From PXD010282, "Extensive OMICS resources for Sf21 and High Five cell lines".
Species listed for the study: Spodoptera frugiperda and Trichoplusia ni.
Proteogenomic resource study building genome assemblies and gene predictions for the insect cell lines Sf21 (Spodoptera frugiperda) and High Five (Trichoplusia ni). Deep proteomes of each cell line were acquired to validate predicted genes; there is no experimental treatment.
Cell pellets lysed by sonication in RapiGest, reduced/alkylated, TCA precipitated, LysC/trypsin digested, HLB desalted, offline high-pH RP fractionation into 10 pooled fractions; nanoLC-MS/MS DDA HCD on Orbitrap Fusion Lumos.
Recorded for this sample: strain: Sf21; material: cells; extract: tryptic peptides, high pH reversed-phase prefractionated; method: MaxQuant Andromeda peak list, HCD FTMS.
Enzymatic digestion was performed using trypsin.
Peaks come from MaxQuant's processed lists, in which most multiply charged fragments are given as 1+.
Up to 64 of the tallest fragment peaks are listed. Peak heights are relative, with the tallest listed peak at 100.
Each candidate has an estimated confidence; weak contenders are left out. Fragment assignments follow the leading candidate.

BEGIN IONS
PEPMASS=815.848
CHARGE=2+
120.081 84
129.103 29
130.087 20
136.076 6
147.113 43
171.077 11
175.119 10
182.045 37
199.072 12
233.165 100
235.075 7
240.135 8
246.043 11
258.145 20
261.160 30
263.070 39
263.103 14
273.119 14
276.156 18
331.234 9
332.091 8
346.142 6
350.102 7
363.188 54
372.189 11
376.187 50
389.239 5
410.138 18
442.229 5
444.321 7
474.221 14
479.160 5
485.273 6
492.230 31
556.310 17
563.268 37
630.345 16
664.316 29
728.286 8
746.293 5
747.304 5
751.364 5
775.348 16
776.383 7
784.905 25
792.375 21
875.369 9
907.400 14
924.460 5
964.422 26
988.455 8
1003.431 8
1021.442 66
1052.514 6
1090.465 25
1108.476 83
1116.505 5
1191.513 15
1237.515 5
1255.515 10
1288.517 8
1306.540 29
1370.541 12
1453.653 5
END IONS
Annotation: y1 +K = 147.11, y2 +E = 276.16, y3 +S = 363.19, y4 +E = 492.23, y5 +A = 563.27, y6 +T = 664.32, y7 +Q = 792.38, y8 +D = 907.40, y9 +G = 964.42, y10 +G = 1021.44, y11 +S = 1108.48, y12 +M[Oxidation] = 1255.52, y13 +D = 1370.54, b2 +IF = 261.16, b3 +D = 376.19, y1-H2O = 129.10, y1-NH3 = 130.09, y2-H2O = 258.15, y4-H2O = 474.22, y7-NH3 = 775.35, y10-H2O = 1003.43, y11-H2O = 1090.47, y12-CH4SO = 1191.51, y13-CH4SO = 1306.54, a2 = 233.17, int. M[Oxidation]S = 235.08, int. DM[Oxidation] = 263.07, int. FD = 263.10, int. DM[Oxidation]S-H2O = 332.09, int. DM[Oxidation]S = 350.10, int. FDM[Oxidation] = 410.14, imm(F) = 120.08
First choice: IFDM[Oxidation]SGGDQTAESEK (very strong, 99%)
Monoisotopic mass: 1629.6828 Da | Explained intensity: 76% | Cleavages seen: 13 of 14 | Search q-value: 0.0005